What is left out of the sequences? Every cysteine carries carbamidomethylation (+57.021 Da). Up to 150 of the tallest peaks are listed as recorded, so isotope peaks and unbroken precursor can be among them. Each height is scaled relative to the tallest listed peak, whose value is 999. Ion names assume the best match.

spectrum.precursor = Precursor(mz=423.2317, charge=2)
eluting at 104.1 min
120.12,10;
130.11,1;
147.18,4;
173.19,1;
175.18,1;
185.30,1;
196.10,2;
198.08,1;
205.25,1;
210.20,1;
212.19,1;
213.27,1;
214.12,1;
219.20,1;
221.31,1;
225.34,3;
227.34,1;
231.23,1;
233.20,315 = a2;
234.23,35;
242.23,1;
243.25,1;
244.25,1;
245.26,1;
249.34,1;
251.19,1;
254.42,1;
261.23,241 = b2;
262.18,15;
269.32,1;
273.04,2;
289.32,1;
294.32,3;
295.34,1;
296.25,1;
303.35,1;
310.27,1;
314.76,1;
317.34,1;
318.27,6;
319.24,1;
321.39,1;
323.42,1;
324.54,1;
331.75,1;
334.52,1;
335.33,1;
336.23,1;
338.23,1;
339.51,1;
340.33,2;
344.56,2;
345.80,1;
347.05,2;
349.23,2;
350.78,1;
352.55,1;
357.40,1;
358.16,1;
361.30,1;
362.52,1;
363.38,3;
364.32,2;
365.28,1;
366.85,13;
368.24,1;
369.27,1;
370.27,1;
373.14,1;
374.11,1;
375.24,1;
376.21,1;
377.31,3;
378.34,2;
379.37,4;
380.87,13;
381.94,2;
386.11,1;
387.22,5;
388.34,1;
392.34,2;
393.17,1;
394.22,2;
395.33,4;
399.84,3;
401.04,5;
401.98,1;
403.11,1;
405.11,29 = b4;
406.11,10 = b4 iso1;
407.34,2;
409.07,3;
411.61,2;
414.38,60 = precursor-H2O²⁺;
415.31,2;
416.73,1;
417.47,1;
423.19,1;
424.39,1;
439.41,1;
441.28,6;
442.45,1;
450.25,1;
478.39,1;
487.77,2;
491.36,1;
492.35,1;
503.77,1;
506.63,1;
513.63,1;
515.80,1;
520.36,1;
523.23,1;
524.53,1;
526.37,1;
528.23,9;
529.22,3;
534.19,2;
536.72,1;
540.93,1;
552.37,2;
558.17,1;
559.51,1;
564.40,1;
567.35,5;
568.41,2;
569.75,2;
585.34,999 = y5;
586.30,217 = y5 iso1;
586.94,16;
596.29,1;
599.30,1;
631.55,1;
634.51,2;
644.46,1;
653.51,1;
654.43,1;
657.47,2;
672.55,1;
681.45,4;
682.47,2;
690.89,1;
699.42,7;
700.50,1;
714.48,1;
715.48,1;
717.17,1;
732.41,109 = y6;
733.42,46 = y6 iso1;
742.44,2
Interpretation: LFGSFFK (0.99)
Calculated mass: 844.4483 Da; Error: +0.6 ppm; Explained intensity: 87%; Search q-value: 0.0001; Residues whose order the peaks leave open: G3-S4, F5-K7

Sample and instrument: The biological source of the sample is Magallana gigas. Experimental condition: material: gill mitochondria; extract: phosphoprotein-enriched mitochondrial proteins. Proteolysis: trypsin. Ion dissociation was performed by CID. Fragments were measured at unit resolution, so match them within 0.5 m/z.